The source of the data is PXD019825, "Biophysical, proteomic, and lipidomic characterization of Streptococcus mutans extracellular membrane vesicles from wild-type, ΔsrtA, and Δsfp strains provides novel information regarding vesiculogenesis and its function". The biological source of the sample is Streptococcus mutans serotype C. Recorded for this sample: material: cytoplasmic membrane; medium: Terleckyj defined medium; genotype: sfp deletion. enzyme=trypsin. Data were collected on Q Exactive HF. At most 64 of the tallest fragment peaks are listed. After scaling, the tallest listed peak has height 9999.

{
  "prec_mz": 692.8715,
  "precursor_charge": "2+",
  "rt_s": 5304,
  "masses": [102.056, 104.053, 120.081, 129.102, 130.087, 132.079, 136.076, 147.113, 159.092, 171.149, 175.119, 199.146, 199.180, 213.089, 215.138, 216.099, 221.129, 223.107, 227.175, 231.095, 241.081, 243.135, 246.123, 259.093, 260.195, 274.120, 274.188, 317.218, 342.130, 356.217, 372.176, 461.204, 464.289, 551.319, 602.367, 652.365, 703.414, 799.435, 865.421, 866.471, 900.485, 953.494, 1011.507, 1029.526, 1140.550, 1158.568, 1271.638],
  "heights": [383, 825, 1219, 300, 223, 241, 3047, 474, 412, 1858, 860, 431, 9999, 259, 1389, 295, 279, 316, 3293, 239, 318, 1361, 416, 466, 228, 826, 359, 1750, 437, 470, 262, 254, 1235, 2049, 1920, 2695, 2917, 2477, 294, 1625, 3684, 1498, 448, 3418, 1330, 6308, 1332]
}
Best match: ILEETFTSFGIK (firm, 99%)
Modified residues: none
Theoretical neutral mass: 1383.7286 Da
Explained intensity: 71%
Bond coverage: 11 of 11
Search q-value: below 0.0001
Protein match: DNA translocase FtsK (ftsK, Q8DSX7)
Residues whose order the peaks leave open: none
Annotation:
- a2, 199.180
- y10, 1158.568
- y8, 900.485
- y9, 1029.526
- b2, 227.175
- y6, 652.365
- y7, 799.435
- y5, 551.319
- y3, 317.218
- internal-LE-CO, 215.138
- internal-LE, 243.135
- y11, 1271.638
- y10-H2O, 1140.550
- y4, 464.289
- immonium F, 120.081
- y1, 147.113
- b3, 356.217
- internal-EE, 259.093
- y9-H2O, 1011.507
- immonium E, 102.056
- internal-EE-H2O, 241.081
- y1-H2O, 129.102
- internal-LEE, 372.176
- internal-ET-H2O, 213.089
- internal-ET, 231.095
- y2, 260.195
- y1-NH3, 130.087